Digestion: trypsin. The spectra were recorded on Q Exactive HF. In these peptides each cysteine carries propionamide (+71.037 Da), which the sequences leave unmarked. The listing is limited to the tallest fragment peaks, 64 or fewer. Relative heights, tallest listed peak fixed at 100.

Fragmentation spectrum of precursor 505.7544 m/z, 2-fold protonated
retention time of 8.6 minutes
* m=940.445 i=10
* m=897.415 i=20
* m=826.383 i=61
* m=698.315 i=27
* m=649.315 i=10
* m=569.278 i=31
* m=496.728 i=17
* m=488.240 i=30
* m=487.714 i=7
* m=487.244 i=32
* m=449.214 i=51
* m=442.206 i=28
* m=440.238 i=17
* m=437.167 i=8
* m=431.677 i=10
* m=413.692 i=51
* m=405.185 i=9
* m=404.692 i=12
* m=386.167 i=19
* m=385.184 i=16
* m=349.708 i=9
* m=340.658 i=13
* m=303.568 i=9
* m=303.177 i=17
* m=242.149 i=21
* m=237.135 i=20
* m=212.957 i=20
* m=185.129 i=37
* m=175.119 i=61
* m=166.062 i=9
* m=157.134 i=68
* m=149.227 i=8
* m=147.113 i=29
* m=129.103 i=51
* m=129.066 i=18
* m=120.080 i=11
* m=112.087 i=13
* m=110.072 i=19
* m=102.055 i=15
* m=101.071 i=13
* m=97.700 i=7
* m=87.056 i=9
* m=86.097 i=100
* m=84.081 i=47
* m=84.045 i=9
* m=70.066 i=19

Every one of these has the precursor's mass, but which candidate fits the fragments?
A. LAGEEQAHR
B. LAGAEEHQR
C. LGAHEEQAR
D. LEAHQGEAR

B, i.e. LAGAEEHQR.

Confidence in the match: near certain
Fragment matches: imm. E-H2O = 84.045 | imm. L/I = 86.097 | imm. Q = 101.071 | imm. E = 102.055 | imm. H = 110.072 | imm. R-NH3 = 112.087 | internal AG = 129.066 | a2 = 157.134 | y1 = 175.119 | b2 = 185.129 | b3 = 242.149 | y2 = 303.177 | y5-H2O^2+ = 340.658 | y6^2+ = 385.184 | y7-H2O^2+ = 404.692 | y7-NH3^2+ = 405.185 | y7^2+ = 413.692 | y3 = 440.238 | y8^2+ = 449.214 | y4 = 569.278 | y5 = 698.315 | y7 = 826.383 | y8 = 897.415